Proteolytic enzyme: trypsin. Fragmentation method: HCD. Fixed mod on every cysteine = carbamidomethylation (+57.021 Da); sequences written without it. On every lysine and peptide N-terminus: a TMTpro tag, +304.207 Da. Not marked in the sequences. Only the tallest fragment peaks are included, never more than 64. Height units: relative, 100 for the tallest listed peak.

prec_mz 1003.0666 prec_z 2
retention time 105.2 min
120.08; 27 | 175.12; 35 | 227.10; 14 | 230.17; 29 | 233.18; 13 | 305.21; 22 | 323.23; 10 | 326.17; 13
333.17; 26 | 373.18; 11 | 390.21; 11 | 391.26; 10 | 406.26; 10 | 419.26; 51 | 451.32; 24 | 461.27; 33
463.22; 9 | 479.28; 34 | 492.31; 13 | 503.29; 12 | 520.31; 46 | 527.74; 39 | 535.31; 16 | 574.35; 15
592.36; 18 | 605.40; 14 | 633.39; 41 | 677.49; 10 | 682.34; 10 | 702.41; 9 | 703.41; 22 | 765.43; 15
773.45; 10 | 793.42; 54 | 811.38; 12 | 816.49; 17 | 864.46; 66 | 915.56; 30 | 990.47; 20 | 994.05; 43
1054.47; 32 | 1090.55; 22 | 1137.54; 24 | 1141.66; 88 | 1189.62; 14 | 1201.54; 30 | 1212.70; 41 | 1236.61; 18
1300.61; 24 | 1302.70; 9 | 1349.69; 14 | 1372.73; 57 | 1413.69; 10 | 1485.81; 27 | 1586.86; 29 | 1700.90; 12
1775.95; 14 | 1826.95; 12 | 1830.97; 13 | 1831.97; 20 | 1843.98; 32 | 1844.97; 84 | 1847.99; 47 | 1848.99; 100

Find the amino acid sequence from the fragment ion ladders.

Neutral mass 2004.119 Da (precursor m/z 1003.0666, 2+).

Start at 19.018 (water plus a proton) and follow the y series from the C-terminus:
y1 175.12: +156.10 = R
y3 390.21: +215.09 = possibly N + T, or Q + S (order not shown)
y4 503.29: +113.08 = L/I
y6 703.41: +200.12 = possibly L/I + S, or T + V (order not shown)
y7 816.49: +113.08 = L/I
y8 915.56: +99.07 = V
y10 1141.66: +226.10 = possibly E + P (order not shown)
y11 1212.70: +71.04 = A
y12 1372.73: +160.03 = C(+57.02)
y13 1485.81: +113.08 = L/I
y14 1586.86: +101.05 = T
Beyond the last y ion, up to the whole peptide (MH+): 418.27 = N with the terminal +304.21

b ions, from the N-terminus, starting at a proton (1.007):
b1 419.26: +418.25 = N with the terminal +304.21
b2 520.31: +101.05 = T
b3 633.39: +113.08 = L/I
b4 793.42: +160.03 = C(+57.02)
b5 864.46: +71.04 = A
b7 1090.55: +226.09 = possibly E + P (order not shown)
b8 1189.62: +99.07 = V
b9 1302.70: +113.08 = L/I

From these steps alone: NTLCA[226.09 Da]VL[200.12 Da]L[215.09 Da]R. L stands for leucine or isoleucine, which have the same mass.

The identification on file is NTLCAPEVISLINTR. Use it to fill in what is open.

226.09: PE, 226.095 by calculation
200.12: SL, 200.116 by calculation
215.09: NT, 215.091 by calculation
The peptide's calculated mass is 2004.100 Da.

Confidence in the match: fairly high
Ions assigned: 175.12 (y1), 227.10 (int PE), 305.21 (whole tag), 326.17 (int PEV), 373.18 (y3-NH3), 390.21 (y3), 391.26 (a1), 419.26 (b1), 492.31 (a2), 503.29 (y4), 520.31 (b2), 605.40 (a3), 633.39 (b3), 703.41 (y6), 765.43 (a4), 793.42 (b4), 816.49 (y7), 864.46 (b5), 915.56 (y8), 994.05 (prec-H2O++), 1090.55 (b7), 1141.66 (y10), 1189.62 (b8), 1212.70 (y11), 1302.70 (b9), 1372.73 (y12), 1485.81 (y13), 1586.86 (y14)